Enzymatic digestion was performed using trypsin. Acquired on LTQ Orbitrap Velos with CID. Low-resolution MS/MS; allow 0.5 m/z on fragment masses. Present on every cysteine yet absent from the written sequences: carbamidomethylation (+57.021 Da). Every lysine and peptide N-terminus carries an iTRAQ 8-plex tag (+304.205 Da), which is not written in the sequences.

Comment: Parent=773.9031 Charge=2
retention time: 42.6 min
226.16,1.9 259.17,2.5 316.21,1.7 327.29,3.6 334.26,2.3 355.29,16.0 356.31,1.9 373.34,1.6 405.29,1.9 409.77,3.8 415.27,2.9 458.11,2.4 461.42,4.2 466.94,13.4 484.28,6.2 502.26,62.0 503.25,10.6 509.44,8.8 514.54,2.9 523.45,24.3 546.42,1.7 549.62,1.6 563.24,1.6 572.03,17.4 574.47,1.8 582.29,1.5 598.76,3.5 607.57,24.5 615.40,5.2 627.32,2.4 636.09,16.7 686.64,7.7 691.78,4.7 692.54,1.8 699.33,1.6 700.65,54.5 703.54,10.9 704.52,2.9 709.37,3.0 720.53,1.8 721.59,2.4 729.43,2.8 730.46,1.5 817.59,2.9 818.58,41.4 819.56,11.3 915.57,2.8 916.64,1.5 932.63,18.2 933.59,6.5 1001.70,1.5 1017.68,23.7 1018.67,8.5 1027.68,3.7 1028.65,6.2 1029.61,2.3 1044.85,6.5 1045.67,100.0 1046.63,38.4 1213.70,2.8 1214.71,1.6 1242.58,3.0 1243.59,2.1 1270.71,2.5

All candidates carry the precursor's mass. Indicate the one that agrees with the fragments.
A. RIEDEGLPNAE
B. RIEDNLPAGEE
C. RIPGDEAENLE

B fits best.

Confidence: confident, 99%
Ions assigned: y2-H2O+ at 259.17, y3+ at 334.26, y4+ at 405.29, b1+ at 461.42, b5++ at 466.94, y5-H2O+ at 484.28, y5+ at 502.26, y5+ isotope at 503.25, b6++ at 523.45, b7++ at 572.03, b2+ at 574.47, b8++ at 607.57, y6+ at 615.40, b9++ at 636.09, b3-NH3+ at 686.64, b10++ at 700.65, b3+ at 703.54, b3+ isotope at 704.52, y7+ at 729.43, y7+ isotope at 730.46, b4+ at 818.58, b4+ isotope at 819.56, b5-NH3+ at 915.57, b5-NH3+ isotope at 916.64, b5+ at 932.63, b5+ isotope at 933.59, a6+ at 1017.68, b6-H2O+ at 1027.68, b6-NH3+ at 1028.65, b6-NH3+ isotope at 1029.61, b6+ at 1045.67, b6+ isotope at 1046.63, b8+ at 1213.70, b8+ isotope at 1214.71, b9+ at 1270.71